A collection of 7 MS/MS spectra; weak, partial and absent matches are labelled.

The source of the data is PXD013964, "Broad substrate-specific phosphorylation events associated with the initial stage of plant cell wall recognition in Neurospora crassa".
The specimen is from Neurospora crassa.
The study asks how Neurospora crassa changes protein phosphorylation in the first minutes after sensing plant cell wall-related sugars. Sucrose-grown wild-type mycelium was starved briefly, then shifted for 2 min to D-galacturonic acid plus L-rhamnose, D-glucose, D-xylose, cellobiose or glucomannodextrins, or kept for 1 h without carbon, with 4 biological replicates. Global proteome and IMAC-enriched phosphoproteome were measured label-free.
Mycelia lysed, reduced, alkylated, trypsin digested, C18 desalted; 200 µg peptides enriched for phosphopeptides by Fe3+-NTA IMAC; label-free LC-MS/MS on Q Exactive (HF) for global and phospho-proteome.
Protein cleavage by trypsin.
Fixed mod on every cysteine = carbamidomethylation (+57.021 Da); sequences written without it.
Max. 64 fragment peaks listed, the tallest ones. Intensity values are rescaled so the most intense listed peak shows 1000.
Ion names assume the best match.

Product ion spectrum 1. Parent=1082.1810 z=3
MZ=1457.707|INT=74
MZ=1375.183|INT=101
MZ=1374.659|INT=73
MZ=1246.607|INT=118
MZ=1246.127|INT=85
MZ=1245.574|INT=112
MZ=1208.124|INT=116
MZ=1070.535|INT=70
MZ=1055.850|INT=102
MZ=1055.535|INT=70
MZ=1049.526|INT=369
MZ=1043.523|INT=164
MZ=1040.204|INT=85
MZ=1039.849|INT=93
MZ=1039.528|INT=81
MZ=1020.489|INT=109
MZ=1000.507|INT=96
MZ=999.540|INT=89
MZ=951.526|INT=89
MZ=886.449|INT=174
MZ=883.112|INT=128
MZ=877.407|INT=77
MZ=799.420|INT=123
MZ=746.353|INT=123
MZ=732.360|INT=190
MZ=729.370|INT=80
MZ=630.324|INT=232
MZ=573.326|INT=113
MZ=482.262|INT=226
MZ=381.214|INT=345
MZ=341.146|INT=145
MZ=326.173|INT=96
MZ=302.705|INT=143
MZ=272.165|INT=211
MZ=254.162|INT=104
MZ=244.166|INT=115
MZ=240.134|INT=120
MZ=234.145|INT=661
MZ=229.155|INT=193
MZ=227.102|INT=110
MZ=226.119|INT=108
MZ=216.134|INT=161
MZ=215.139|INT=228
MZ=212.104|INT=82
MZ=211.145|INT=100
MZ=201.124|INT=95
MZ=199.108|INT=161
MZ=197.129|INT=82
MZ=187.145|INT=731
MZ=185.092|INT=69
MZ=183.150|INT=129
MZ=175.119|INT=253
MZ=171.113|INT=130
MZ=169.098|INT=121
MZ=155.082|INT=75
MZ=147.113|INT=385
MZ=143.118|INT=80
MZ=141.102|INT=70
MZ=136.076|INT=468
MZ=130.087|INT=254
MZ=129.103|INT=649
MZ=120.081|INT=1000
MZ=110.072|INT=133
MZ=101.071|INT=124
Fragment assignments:
Imm-F	120.081
y(1)-H2O	129.103
y(1)-NH3	130.087
Imm-Y	136.076
IG-CO internal	143.118
y(1)	147.113
IG internal	171.113
PS internal	185.092
a(2)	187.145
b(2)-H2O	197.129
PE-CO internal	199.108
b(2)	215.139
y(2)-H2O	216.134
PE internal	227.102
y(2)	234.145
a(3)	244.166
b(3)	272.165
VPE internal	326.173
y(3)	381.214
y(4)	482.262
y(6)	732.360
b(18)(2+)	1000.507
y(18)(2+)	1020.489
prec-H3PO4(3+)	1049.526
b(23)-H3PO4(2+)	1208.124
y(11)	1245.574
y(22)(2+)	1246.127
Proposed peptides:
* TIGLDSS(+79.97)PVRVPSRVPEEPETADSYTFSK (prob. 60%)
* TIGLDS(+79.97)SPVRVPSRVPEEPETADSYTFSK (prob. 25%)
The doubt is over which residue is modified.
Neutral mass: 3243.521 Da

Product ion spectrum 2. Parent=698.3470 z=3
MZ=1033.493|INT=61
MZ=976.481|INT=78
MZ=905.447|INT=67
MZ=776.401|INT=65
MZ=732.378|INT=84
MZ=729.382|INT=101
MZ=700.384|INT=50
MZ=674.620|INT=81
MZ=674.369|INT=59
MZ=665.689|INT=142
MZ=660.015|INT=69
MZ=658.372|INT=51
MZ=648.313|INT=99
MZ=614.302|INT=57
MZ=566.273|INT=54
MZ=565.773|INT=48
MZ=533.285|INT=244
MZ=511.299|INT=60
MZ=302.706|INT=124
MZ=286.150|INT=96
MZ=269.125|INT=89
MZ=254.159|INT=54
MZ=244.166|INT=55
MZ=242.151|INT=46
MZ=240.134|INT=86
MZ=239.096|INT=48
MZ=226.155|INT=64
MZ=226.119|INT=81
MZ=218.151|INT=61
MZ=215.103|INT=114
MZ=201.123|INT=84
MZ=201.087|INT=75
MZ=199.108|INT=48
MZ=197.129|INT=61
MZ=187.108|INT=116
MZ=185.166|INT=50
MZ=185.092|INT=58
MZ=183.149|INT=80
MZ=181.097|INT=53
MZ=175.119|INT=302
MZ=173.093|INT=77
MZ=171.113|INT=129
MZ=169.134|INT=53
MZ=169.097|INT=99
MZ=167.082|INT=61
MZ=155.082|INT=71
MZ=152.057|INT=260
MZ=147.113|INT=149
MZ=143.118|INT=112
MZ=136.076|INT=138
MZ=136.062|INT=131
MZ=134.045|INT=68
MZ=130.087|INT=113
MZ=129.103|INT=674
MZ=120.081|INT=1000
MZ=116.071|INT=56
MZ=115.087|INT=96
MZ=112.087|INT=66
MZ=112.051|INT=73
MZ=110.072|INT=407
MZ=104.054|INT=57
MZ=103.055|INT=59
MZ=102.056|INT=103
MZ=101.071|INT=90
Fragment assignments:
Imm-Q	101.071
a(1)	102.056
Imm-R-NH3	112.087
Imm-F	120.081
y(1)	175.119
b(2)-NH3	269.125
b(2)	286.150
b(4)	511.299
y(5)	533.285
y(6)	648.313
prec-H3PO4(3+)	665.689
b(12)-H3PO4(2+)	674.369
y(7)	776.401
y(8)	905.447
y(9)	976.481
Proposed peptides:
* ERPKS(+79.97)PTQLAEKDGPGFR (prob. 80%)
* ERPKSPT(+79.97)QLAEKDGPGFR (prob. 5%)
The doubt is over which residue is modified.
Neutral mass: 2092.019 Da

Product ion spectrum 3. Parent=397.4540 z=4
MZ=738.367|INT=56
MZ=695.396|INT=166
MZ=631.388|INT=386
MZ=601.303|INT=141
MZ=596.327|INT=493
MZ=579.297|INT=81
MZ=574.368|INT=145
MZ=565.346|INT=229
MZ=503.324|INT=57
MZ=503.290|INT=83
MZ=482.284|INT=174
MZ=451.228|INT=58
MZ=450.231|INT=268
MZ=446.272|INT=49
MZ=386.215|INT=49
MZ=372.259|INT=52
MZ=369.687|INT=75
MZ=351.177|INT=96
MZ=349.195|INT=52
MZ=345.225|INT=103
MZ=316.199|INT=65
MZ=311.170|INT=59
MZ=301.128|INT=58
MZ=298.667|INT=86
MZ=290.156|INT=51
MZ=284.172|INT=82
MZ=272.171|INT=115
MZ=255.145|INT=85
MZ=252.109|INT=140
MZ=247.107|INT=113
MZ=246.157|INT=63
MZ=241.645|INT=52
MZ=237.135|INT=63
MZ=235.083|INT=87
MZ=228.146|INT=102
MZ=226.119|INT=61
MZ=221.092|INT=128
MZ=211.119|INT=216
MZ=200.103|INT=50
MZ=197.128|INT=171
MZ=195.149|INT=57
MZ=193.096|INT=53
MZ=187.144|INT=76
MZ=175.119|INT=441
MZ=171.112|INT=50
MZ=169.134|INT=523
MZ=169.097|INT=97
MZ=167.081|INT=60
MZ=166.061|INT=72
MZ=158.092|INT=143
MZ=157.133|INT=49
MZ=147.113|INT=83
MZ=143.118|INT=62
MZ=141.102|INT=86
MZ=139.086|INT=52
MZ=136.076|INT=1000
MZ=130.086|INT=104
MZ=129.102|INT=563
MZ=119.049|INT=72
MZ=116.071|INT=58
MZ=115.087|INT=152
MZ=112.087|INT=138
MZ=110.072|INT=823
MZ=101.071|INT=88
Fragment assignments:
Imm-Q	101.071
Imm-H	110.072
Imm-R-NH3	112.087
Imm-Y	136.076
y(1)-NH3	158.092
y(1)	175.119
y(2)-NH3	255.145
y(2)	272.171
b(2)	301.128
y(6)(2+)	369.687
y(3)	386.215
y(5)	601.303
y(6)	738.367
Proposed peptides:
* YHNHLAIHSQNPR (prob. 99%)
Calculated monoisotopic mass: 1585.7862 Da | Explained intensity: 34% | Cleavages seen: 6 of 12 | Neutral mass: 1585.787 Da

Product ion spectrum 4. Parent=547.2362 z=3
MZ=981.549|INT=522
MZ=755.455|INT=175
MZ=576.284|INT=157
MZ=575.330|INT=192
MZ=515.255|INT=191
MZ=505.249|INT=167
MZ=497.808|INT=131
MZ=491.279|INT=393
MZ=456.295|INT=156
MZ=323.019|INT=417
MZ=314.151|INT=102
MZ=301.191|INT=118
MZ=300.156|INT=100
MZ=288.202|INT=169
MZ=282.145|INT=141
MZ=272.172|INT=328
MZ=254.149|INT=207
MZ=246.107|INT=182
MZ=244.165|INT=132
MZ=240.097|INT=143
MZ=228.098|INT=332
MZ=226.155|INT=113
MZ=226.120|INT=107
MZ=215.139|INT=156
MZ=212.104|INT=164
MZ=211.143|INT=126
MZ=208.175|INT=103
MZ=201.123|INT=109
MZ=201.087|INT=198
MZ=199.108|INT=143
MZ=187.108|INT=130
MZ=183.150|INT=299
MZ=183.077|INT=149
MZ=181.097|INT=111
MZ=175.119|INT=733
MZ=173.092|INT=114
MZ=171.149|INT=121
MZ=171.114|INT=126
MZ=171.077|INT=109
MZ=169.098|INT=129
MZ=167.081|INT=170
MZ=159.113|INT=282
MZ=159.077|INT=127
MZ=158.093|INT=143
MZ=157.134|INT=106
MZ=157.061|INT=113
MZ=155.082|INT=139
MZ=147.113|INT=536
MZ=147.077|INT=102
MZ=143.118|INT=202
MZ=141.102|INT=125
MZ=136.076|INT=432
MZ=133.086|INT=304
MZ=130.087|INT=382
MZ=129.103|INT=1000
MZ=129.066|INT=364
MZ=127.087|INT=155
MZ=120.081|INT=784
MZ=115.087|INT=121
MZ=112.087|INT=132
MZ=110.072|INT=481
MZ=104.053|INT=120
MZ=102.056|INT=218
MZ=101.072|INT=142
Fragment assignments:
Imm-E	102.056
Imm-M	104.053
Imm-R-NH3	112.087
y(1)-NH3	158.093
y(1)	175.119
b(2)-NH3	199.108
b(5)	505.249
Proposed peptides:
* KSSMAES(+79.97)LLS(+79.97)DRR (prob. 15%)
* KS(+79.97)SMAESLLS(+79.97)DRR (prob. 10%)
* KS(+79.97)S(+79.97)MAESLLSDRR (prob. 10%)
* KSS(+79.97)MAESLLS(+79.97)DRR (prob. 5%)
The doubt is over which residue is modified.
Neutral mass: 1638.687 Da

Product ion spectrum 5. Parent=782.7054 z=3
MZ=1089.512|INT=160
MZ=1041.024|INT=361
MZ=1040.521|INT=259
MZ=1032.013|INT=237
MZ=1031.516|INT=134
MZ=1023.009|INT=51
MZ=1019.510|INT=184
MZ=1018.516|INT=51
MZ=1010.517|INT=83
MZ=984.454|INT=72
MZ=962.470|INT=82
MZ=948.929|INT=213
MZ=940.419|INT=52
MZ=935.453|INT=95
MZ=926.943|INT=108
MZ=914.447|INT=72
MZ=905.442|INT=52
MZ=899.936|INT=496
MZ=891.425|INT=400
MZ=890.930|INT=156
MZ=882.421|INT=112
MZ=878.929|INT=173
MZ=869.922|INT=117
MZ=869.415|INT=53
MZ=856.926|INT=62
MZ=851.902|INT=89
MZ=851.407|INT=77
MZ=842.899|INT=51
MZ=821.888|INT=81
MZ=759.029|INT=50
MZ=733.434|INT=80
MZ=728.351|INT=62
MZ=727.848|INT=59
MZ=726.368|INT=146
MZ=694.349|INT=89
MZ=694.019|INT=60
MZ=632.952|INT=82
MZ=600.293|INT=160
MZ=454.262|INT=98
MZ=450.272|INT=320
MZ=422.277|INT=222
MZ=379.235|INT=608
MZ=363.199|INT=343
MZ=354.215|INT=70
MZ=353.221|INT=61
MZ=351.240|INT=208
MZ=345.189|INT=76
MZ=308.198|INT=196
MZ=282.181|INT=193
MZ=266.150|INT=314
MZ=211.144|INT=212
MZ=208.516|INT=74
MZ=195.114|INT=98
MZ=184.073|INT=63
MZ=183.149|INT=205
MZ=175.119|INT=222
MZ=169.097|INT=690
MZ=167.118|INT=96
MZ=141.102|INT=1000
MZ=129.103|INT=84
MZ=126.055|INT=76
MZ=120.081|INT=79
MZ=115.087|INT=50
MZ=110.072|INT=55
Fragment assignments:
a(2)	141.102
PP-CO internal	167.118
b(2)	169.097
y(1)	175.119
PL-CO internal	183.149
PP internal	195.114
PL internal	211.144
b(3)	266.150
PLA internal	282.181
PPL internal	308.198
y(3)-H2O	345.189
a(4)	351.240
y(3)	363.199
b(4)	379.235
a(5)	422.277
b(5)	450.272
y(21)(3+)	759.029
y(16)-H3PO4(2+)	851.407
y(16)-H3PO4(2+)+i	851.902
y(17)-H3PO4(2+)	899.936
y(18)-H3PO4(2+)	935.453
y(17)-NH3(2+)	940.419
y(17)(2+)	948.929
y(20)-H3PO4(2+)	1040.521
y(20)-H3PO4(2+)+i	1041.024
y(20)(2+)	1089.512
Proposed peptides:
* APPLAPPGSGRPSTRQS(+79.97)MDTSR (prob. 30%)
* APPLAPPGSGRPS(+79.97)TRQSMDTSR (prob. 25%)
* APPLAPPGS(+79.97)GRPSTRQSMDTSR (prob. 15%)
* APPLAPPGSGRPST(+79.97)RQSMDTSR (prob. 15%)
The doubt is over which residue is modified.
Neutral mass: 2345.094 Da

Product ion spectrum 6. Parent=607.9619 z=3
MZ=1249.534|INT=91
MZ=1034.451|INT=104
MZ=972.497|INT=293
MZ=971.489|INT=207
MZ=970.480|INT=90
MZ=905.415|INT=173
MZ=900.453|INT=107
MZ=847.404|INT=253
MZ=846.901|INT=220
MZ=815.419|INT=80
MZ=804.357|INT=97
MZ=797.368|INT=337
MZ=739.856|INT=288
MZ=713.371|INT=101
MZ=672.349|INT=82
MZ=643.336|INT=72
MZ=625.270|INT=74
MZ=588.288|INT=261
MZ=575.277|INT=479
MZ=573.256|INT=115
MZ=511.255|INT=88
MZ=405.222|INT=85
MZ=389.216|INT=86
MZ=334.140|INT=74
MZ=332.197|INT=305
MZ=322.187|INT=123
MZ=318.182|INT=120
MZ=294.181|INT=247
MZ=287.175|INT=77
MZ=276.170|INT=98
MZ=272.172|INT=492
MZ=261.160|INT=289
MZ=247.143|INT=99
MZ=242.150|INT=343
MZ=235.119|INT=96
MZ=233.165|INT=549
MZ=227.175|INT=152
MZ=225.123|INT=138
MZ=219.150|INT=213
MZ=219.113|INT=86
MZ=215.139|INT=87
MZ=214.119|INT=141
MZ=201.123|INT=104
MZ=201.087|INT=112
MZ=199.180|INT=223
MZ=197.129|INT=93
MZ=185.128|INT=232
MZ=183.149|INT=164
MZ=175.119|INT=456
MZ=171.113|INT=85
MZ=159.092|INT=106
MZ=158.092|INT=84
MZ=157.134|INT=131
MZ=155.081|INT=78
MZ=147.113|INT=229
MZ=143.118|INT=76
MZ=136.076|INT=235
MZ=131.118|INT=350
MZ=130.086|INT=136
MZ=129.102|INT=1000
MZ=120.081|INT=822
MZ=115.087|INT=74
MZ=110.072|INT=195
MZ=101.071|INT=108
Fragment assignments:
Imm-Q	101.071
Imm-H	110.072
Imm-F	120.081
y(1)-NH3	158.092
y(1)	175.119
VGG internal	214.119
a(2)	233.165
b(2)	261.160
y(2)	322.187
y(4)	588.288
y(10)(2+)	625.270
y(6)	804.357
b(9)-NH3	900.453
y(7)	905.415
y(8)	1034.451
y(10)	1249.534
Proposed peptides:
* IFVGGVSQETTDHEFR (prob. 99%)
Calculated monoisotopic mass: 1820.8693 Da | Explained intensity: 29% | Cleavages seen: 8 of 15 | Neutral mass: 1820.864 Da

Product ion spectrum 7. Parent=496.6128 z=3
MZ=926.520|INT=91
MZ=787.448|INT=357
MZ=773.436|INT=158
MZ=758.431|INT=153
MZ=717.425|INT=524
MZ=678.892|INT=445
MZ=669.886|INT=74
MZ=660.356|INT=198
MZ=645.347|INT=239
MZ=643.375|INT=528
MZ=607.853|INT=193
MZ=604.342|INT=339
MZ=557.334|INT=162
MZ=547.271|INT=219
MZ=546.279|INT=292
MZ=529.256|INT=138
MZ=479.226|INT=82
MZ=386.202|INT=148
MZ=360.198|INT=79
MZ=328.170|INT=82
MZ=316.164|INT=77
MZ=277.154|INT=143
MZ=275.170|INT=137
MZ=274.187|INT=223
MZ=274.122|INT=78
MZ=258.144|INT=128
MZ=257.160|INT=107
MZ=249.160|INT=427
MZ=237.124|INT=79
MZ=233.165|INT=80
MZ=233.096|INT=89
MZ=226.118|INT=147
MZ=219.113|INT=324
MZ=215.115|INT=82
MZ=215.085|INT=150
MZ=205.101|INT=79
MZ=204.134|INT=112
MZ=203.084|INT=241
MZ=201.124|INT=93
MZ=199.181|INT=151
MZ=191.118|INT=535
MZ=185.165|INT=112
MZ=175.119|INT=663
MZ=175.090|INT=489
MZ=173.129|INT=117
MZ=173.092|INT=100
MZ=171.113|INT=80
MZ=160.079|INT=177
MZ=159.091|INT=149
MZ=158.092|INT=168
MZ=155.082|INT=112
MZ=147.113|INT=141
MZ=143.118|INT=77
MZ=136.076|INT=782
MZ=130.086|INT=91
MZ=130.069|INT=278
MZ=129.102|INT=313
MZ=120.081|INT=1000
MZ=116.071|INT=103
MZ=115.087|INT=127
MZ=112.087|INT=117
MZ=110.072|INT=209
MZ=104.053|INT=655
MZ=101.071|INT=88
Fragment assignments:
Imm-M	104.053
Imm-R-NH3	112.087
y(1)-NH3	158.092
a(2)	175.090
y(1)	175.119
b(2)	203.084
b(3)	274.122
y(10)(2+)	557.334
y(11)(2+)	607.853
y(12)(2+)	643.375
y(13)-H2O(2+)	669.886
y(13)(2+)	678.892
y(7)	787.448
y(8)-NH3	926.520
Proposed peptides:
* MAATAVRPITGMLR (prob. 90%)
Calculated monoisotopic mass: 1486.8112 Da | Explained intensity: 30% | Cleavages seen: 6 of 13 | Neutral mass: 1486.817 Da